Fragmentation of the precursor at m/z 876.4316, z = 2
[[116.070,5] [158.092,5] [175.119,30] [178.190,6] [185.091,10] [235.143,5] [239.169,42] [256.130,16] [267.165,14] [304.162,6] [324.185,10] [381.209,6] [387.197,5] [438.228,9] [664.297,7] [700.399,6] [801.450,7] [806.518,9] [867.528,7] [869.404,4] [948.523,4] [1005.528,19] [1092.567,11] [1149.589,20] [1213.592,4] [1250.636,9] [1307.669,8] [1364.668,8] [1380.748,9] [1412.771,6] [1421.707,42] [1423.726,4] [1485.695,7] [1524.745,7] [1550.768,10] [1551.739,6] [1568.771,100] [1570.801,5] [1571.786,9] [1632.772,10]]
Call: [+32.0564]-SFGGGTGSGFTSLLM[+15.9949]ER
Match confidence: strong, 90%
Runners-up: none close
PTMs: a deuterated dimethyl label on the N-terminus and oxidation on M15
Precursor mass error: -0.7 ppm
Matched intensity: 71%
Bonds covered: 8 of 16
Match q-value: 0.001
Residues the ladder does not order: G7-M15
Ions assigned:
[[116.070,5] [unknown] [158.092,5] [y1-NH3] [175.119,30] [y1] [178.190,6] [unknown] [185.091,10] [unknown] [235.143,5] [unknown] [239.169,42] [a2] [256.130,16] [unknown] [267.165,14] [b2] [304.162,6] [y2] [324.185,10] [b3] [381.209,6] [b4] [387.197,5] [y3-CH4SO] [438.228,9] [b5] [664.297,7] [unknown] [700.399,6] [y6-CH4SO] [801.450,7] [y7-CH4SO] [806.518,9] [unknown] [867.528,7] [unknown] [869.404,4] [b10-H2O] [948.523,4] [y8-CH4SO] [1005.528,19] [unknown] [1092.567,11] [y10-CH4SO] [1149.589,20] [y11-CH4SO] [1213.592,4] [y11] [1250.636,9] [y12-CH4SO] [1307.669,8] [y13-CH4SO] [1364.668,8] [unknown] [1380.748,9] [unknown] [1412.771,6] [unknown] [1421.707,42] [y15-CH4SO] [1423.726,4] [unknown] [1485.695,7] [y15] [1524.745,7] [unknown] [1550.768,10] [unknown] [1551.739,6] [unknown] [1568.771,100] [y16-CH4SO] [1570.801,5] [unknown] [1571.786,9] [unknown] [1632.772,10] [y16]]

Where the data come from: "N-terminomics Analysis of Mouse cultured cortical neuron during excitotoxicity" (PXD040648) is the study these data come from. Sample origin: Mus musculus. Proteins were subjected to digestion with trypsin. Spectra were recorded on LTQ Orbitrap using HCD fragmentation.